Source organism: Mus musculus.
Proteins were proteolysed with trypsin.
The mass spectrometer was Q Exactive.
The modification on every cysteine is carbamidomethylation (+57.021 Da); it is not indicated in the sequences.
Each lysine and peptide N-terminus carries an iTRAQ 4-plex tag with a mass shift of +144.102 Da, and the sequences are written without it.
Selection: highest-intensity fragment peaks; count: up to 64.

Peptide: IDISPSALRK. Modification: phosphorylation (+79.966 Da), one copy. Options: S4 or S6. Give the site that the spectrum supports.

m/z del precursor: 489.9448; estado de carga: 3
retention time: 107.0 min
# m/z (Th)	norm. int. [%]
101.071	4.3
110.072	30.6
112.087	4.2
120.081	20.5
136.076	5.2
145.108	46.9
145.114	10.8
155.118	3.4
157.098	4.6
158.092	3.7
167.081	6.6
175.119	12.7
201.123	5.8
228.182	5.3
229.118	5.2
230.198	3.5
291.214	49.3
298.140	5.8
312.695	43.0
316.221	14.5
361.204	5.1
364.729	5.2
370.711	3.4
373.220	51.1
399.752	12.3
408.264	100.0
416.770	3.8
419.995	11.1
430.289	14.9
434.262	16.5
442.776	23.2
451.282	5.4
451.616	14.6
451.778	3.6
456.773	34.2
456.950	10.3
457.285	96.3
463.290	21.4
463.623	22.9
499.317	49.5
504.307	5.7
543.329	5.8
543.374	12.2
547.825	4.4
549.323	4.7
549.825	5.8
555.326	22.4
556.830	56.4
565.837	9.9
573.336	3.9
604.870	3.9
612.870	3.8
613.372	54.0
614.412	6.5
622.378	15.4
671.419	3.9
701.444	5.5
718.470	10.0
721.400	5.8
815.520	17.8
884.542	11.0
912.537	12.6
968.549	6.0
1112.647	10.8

IDIS(+79.97)PSALRK, with S4 as the site. The modification must be on S4, not on S6, to fit y6^2+ at 408.264, y5 at 718.470 and y6 at 815.520.

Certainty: firm
Interpreted peaks: 291.214 (y1), 316.221 (y4^2+), 718.470 (y5), 815.520 (y6), 408.264 (y6^2+), 373.220 (b2), 430.289 (y2-NH3), 543.374 (y3-NH3), 614.412 (y4-NH3), 701.444 (y5-NH3), 399.752 (y6-NH3^2+), 884.542 (y7-H3PO4), 442.776 (y7-H3PO4^2+), 499.317 (y8-H3PO4^2+), 1112.647 (y9-H3PO4), 556.830 (y9-H3PO4^2+), 555.326 (b4-H3PO4), 230.198 (a1), 457.285 (p-H3PO4^3+), 201.123 (int DI-CO), 229.118 (int DI), 112.087 (imm R-NH3), 145.108 (whole tag)